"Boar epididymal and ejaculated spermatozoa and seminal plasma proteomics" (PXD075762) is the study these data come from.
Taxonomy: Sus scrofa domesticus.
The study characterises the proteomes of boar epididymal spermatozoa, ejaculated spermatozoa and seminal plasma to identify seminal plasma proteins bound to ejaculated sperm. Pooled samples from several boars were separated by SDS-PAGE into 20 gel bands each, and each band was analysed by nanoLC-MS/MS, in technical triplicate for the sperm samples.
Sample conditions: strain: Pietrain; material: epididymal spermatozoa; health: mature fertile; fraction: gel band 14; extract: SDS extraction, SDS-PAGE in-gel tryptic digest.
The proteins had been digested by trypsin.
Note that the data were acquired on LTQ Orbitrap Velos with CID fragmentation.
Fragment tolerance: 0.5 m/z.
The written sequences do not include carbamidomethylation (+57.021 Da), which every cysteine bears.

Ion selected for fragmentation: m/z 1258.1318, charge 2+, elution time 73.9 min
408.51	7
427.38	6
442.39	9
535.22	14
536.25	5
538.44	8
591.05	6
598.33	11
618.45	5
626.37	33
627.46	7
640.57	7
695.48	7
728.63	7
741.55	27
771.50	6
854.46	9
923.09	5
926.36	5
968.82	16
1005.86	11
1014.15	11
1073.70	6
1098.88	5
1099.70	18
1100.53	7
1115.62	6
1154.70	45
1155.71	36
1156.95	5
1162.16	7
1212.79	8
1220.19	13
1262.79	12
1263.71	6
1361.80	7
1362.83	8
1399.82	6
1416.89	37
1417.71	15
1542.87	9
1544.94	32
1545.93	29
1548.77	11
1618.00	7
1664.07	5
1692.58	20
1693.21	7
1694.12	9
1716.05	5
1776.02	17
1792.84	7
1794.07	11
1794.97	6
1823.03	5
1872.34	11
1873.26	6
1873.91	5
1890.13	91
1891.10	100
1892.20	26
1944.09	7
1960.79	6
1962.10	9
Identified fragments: y(16)+i = 1891.10 | y(16) = 1890.13 | y(10) = 1154.70 | y(12) = 1416.89 | y(10)+i = 1155.71 | b(5) = 626.37 | y(13) = 1544.94 | y(13)+i = 1545.93 | y(6) = 741.55 | b(9) = 1099.70 | y(15)-NH3 = 1776.02 | y(8) = 968.82 | y(12)+i = 1417.71 | b(10) = 1262.79 | a(5) = 598.33 | y(17)²⁺ = 1014.15 | y(4) = 442.39 | y(7) = 854.46 | y(5)-NH3 = 538.44 | b(11) = 1361.80 | a(6) = 695.48 | b(16)-NH3 = 1944.09 | b(9)+i = 1100.53 | b(10)+i = 1263.71 | y(12)-NH3 = 1399.82 | y(11)-H2O²⁺ = 618.45
Best candidate: SLQCHPTFQYVGENIWLGPLR 0.99
Modified residues: only the fixed ones
Calculated monoisotopic mass: 2514.2478 Da
Precursor mass error: +0.5 ppm
Share of listed intensity explained: 66%
Cleavages seen: 10 of 20
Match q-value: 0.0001